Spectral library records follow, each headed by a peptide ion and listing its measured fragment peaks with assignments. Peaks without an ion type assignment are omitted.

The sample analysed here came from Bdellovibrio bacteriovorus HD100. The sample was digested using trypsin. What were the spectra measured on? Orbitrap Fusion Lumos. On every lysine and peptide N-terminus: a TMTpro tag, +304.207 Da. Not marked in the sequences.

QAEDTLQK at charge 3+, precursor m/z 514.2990
201.087 | 5 internal AE; 217.081 | 7 internal DT; 226.164 | 5 y1++; 245.076 | 4 internal ED; 281.679 | 21 y2-NH3++; 305.214 | 18 cleaved tag; 316.114 | 5 internal AED; 405.279 | 5 a1+; 433.273 | 56 b1+; 451.320 | 100 y1+;
487.284 | 10 b2-NH3+; 504.310 | 60 b2+; 561.369 | 14 y2-H2O+; 562.352 | 54 y2-NH3+; 579.378 | 85 y2+; 605.357 | 6 a3+; 616.326 | 4 b3-NH3+; 633.352 | 48 b3+; 675.433 | 2 y3-NH3+; 692.463 | 11 y3+;
730.368 | 2 b4-H2O+; 748.379 | 86 b4+; 793.510 | 2 y4+; 821.430 | 8 a5+; 831.416 | 50 b5-H2O+; 849.426 | 50 b5+; 934.517 | 3 a6+; 944.504 | 3 b6-H2O+; 962.512 | 5 b6+
Certainty: 99%

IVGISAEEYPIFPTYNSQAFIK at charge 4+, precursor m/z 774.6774
120.081 | 12 imm F; 136.075 | 31 imm Y; 183.149 | 13 internal PI-CO; 201.087 | 7 internal AE; 211.144 | 15 internal PI; 216.097 | 3 internal SQ; 241.081 | 4 internal EE-H2O; 259.092 | 14 internal EE; 288.119 | 11 internal SAE; 305.213 | 4 cleaved tag;
358.212 | 12 internal PIF; 390.303 | 5 a1+; 417.161 | 6 internal SAEE; 418.298 | 29 b1+; 451.320 | 100 y1+; 476.214 | 9 internal PTYN; 517.366 | 23 b2+; 556.312 | 5 internal PIFPT; 563.247 | 5 internal PTYNS; 564.404 | 67 y2+;
574.388 | 39 b3+; 659.477 | 8 a4+; 687.472 | 57 b4+; 691.303 | 5 internal PTYNSQ; 711.472 | 47 y3+; 736.906 | 8 y10++; 756.493 | 20 b5-H2O+; 782.509 | 30 y4+; 810.439 | 6 y11++; 827.530 | 10 b6-H2O+;
845.541 | 21 b6+; 910.568 | 5 y5+; 915.513 | 3 y13++; 974.585 | 20 b7+; 997.596 | 7 y6+; 1075.636 | 5 a8+; 1103.627 | 49 b8+; 1111.646 | 5 y7+; 1238.693 | 5 a9+; 1266.693 | 20 b9+;
1472.803 | 6 y10+
Certainty: 99%